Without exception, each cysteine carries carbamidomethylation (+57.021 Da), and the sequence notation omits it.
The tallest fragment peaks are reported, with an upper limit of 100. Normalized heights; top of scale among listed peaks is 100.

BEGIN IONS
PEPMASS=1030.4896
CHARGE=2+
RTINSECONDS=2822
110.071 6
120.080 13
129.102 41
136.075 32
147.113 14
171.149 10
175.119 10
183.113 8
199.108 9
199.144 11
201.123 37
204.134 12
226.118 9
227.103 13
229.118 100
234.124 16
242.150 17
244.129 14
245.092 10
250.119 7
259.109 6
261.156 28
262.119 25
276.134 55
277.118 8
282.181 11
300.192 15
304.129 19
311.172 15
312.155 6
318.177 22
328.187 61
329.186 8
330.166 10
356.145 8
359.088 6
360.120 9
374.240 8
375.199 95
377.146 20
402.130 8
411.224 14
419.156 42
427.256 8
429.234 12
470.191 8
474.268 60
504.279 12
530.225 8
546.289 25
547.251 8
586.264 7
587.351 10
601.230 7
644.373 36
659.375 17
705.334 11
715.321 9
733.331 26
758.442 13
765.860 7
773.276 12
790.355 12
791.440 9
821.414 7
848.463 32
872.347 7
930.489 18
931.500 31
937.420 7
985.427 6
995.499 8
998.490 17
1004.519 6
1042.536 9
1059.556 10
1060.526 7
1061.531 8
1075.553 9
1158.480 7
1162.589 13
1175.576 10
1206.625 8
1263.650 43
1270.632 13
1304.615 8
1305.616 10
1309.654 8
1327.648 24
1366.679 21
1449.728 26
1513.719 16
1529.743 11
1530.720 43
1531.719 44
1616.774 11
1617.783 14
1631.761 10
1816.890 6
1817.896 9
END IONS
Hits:
- (+26.02)-NYDKWGFQM(+15.99)GFGIVGGGGK 90%
Calculated mass: 2058.9622 Da; Bonds covered: 17 of 18; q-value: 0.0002; Neutral mass: 2058.965 Da; Residues whose order the peaks leave open: N1-Y2
Assignments:
ion	m/z
imm(F)	120.08
y_1-H2O	129.10
imm(Y)	136.08
y_1	147.11
y_2	204.13
y_3-NH3	244.13
y_3	261.16
internal GFG	262.12
a_2	276.13
b_2	304.13
y_4	318.18
y_5	375.20
b_3-NH3	402.13
b_3	419.16
y_6	474.27
b_4-NH3	530.23
b_4	547.25
y_7	587.35
y_8	644.37
a_5	705.33
b_5-H2O	715.32
b_5	733.33
b_6	790.36
y_9	791.44
y_16++	821.41
y_10	848.46
y_11-CH4SO	931.50
b_7	937.42
y_11	995.50
prec-CH4SO++	998.49
y_12-CH4SO	1059.56
y_13-CH4SO	1206.63
y_14-CH4SO	1263.65
y_13	1270.63
y_14	1327.65
y_15-CH4SO	1449.73
y_15	1513.72

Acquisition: Sampled organism(s): Prevotella intermedia ATCC 25611 = DSM 20706. The sample: strain: ATCC 25611; medium: brain-heart infusion and tryptic soy broth with hemin, vitamin K and cysteine; time: 24 h growth. Enzyme used for proteolysis: trypsin. Spectrometer: Orbitrap Fusion Lumos.